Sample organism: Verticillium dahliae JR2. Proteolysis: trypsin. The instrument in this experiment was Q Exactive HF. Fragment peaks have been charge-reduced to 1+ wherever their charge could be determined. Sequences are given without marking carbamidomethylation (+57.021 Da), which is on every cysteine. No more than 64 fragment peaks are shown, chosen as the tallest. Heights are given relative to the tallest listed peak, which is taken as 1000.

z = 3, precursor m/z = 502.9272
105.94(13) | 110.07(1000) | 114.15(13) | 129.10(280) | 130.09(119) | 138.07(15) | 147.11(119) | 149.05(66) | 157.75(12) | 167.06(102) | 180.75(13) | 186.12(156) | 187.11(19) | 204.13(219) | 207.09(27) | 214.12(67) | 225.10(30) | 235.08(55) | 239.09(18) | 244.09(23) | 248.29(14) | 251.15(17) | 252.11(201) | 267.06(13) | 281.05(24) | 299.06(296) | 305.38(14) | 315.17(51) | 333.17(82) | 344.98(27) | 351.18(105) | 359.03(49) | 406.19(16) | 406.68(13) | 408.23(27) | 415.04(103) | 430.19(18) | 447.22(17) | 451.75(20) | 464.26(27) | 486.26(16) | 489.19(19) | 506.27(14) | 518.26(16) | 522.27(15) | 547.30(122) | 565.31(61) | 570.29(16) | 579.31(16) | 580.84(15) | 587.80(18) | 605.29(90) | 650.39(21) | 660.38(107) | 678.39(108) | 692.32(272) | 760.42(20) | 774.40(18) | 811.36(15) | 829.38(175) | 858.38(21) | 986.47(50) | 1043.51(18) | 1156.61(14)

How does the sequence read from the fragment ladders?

The precursor's neutral mass is 1505.760 Da, given m/z 502.9272 and charge 3+.

y ions, from the C-terminus, starting at water plus a proton (19.018):
y1 147.11: +128.09 = K
y2 204.13: +57.02 = G
y4 447.22: +243.09 = a gap consistent with D + Q, or E + N, or G + W
y5 518.26: +71.04 = A
y6 605.29: +87.03 = S
y7 692.32: +87.03 = S
y8 829.38: +137.06 = H
y10 1043.51: +214.13 = a gap consistent with L/I + T
y11 1156.61: +113.10 = L/I
The last y ion falls 350.16 short of MH+, which corresponds to a gap of unknown composition

b series, N-terminal end first, starting from the mass of a proton (1.007):
b2 252.11: +251.10 = a gap consistent with H + N
b3 351.18: +99.07 = V
b4 464.26: +113.08 = L/I
b5 565.31: +101.05 = T
b6 678.39: +113.08 = L/I

These singly charged ions give only part of the sequence: [251.10]VLTLHSSA[243.09]GK. L is written for L/I.

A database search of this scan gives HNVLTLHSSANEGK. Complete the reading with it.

251.10: HN, 251.102 by calculation
243.09: NE, 243.086 by calculation
The peptide's calculated mass is 1505.759 Da.

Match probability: 99%
Explained peaks: imm(H) at 110.07, y1-H2O+ at 129.10, y7+ at 692.32, y2+ at 204.13, b2+ at 252.11, y8+ at 829.38, y2-H2O+ at 186.12, b5-H2O+ at 547.30, y1-NH3+ at 130.09, y1+ at 147.11, b6+ at 678.39, b6-H2O+ at 660.38, b3+ at 351.18, y6+ at 605.29, int(NV) at 214.12, b5+ at 565.31, b2-NH3+ at 235.08, y3-H2O+ at 315.17, int(HS) at 225.10, int(HS-H2O) at 207.09, b7++ at 408.23, b4+ at 464.26, int(NE) at 244.09, b8++ at 451.75, y2-NH3+ at 187.11, y10+ at 1043.51, b11++ at 587.80, y4-NH3+ at 430.19, int(LH) at 251.15, y4+ at 447.22, y8-H2O++ at 406.19, y11-NH3++ at 570.29, b9-H2O++ at 486.26, y5+ at 518.26, b10-NH3++ at 522.27, y8-H2O+ at 811.36, y11+ at 1156.61, y8-NH3++ at 406.68